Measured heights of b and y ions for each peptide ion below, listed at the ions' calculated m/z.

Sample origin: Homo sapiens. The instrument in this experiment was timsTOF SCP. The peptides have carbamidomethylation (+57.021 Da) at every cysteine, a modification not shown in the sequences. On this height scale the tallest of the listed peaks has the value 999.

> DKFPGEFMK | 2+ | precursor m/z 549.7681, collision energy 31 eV
244.129 741 b2
391.198 851 b3
425.222 234 y3
554.264 500 y4
611.286 773 y5
708.339 999 y6
855.407 999 y7
952.423 507 b8

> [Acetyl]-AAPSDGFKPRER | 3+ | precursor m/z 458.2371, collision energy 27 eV
279.161 328 y4^2
282.145 169 b3
343.209 402 y5^2
369.177 236 b4
416.743 314 y6^2
445.254 999 y7^2
502.767 311 y8^2
546.283 905 y9^2
557.315 172 y4
594.810 763 y10^2
630.328 241 y11^2

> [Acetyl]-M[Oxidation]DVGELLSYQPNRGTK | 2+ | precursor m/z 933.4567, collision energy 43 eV
305.080 999 b2
404.149 705 b3
461.170 579 b4
590.213 596 b5
672.379 487 y6
703.297 462 b6
800.437 663 y7
816.381 562 b7
903.413 495 b8
963.501 529 y8
1050.533 160 y9
1163.617 680 y10
1276.701 714 y11

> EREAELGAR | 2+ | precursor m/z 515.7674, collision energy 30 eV
286.151 590 b2
303.178 346 y3
416.262 795 y4
486.231 465 b4
545.304 494 y5
615.273 999 b5
616.341 965 y6
728.357 454 b6
745.384 449 y7
785.379 505 b7
856.416 176 b8
901.485 806 y8

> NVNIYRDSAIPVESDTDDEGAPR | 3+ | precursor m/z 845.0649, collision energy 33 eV
214.119 439 b2
272.172 676 y2
328.162 254 b3
343.209 185 y3
400.230 306 y4
441.246 353 b4
481.738 465 b8^2
517.257 280 b9^2
529.273 99 y5
531.720 392 y10^2
573.799 512 b10^2
596.242 474 y11^2
622.325 551 b11^2
644.300 465 y6
671.859 465 b12^2
694.302 999 y13^2
736.381 392 b13^2
750.844 452 y14^2
759.327 116 y7
779.897 689 b14^2
860.374 624 y8
887.934 530 b16^2
975.401 331 y9
1002.961 487 b18^2
1033.506 310 b9
1062.433 431 y10
1131.511 237 b21^2
1146.590 452 b10
1160.538 443 y21^2
1191.476 95 y11
1290.544 353 y12
1387.597 327 y13

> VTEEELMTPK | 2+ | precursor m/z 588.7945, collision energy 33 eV
330.166 879 b3
459.209 687 b4
588.251 999 b5
589.338 599 y5
718.380 735 y6
832.376 296 b7
847.423 951 y7
976.466 735 y8

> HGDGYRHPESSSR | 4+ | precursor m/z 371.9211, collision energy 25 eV
262.151 471 y2
331.659 369 y6^2
343.654 999 b6^2
367.136 270 b4
400.188 373 y7^2
412.183 393 b7^2
436.215 717 y4
478.239 90 y8^2
530.199 315 b5
559.771 250 y9^2
565.258 573 y5
662.310 369 y6
686.300 282 b6

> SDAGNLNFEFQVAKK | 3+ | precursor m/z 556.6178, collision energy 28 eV
203.066 426 b2
274.103 286 b3
275.208 185 y2
331.125 547 b4
346.245 827 y3
360.724 630 y6^2
425.245 153 y7^2
445.313 445 y4
498.779 891 y8^2
555.801 566 y9^2
558.252 484 b6
573.372 662 y5
612.343 407 y10^2
669.364 573 y11^2
672.295 535 b7
697.875 604 y12^2
720.440 554 y6
733.394 999 y13^2
790.907 681 y14^2
819.363 299 b8
849.483 452 y7
996.551 312 y8
1110.594 554 y9
1223.678 420 y10

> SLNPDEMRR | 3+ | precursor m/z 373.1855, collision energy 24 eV
296.155 556 y4^2
353.669 647 y5^2
402.195 999 y6^2
459.217 622 y7^2
462.261 438 y3
515.759 642 y8^2
591.303 280 y4
706.330 403 y5

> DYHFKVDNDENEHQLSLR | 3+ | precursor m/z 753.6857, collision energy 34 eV
375.235 267 y3
377.222 386 y6^2
416.156 999 b3
441.743 305 y7^2
488.319 197 y4
498.765 67 y8^2
563.225 189 b4
563.286 854 y9^2
616.378 635 y5
620.799 605 y10^2
632.267 438 b10^2
677.821 260 y11^2
691.320 338 b5
735.334 264 y12^2
753.437 382 y6
753.810 364 b12^2
784.869 264 y13^2
790.388 553 b6
822.340 282 b13^2
848.916 301 y14^2
886.369 330 b14^2
905.415 200 b7
922.450 379 y15^2
996.522 327 y8
1019.458 245 b8
1125.565 74 y9
1263.528 152 b10

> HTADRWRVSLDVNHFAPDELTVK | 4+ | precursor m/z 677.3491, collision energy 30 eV
246.181 738 y2
425.178 505 b4
460.313 588 y4
578.803 760 y10^2
589.356 472 y5
635.825 111 y11^2
669.339 999 b11^2
685.359 699 y12^2
704.383 411 y6
775.895 405 b13^2
801.435 372 y7
844.424 466 b14^2
872.472 316 y8
1019.541 244 y9
1109.560 266 b9

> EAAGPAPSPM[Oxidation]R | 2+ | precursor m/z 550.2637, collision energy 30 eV
419.207 576 y3
497.235 639 b6
506.239 582 y4
603.292 967 y5
674.329 367 y6
771.382 999 y7
828.403 917 y8
899.440 424 y9
970.477 303 y10

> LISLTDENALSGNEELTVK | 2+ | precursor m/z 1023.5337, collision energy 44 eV
314.207 999 b3
347.229 711 y3
460.313 675 y4
886.452 828 b8
889.463 486 y8
1274.659 585 y12
1403.701 360 y13

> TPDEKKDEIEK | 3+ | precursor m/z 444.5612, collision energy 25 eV
314.135 278 b3
389.239 301 y3
407.701 250 b7^2
443.177 301 b4
445.253 481 y7^2
509.774 601 y8^2
518.282 398 y4
567.288 999 y9^2
593.285 509 b10^2
615.814 634 y10^2
761.404 435 y6
889.499 361 y7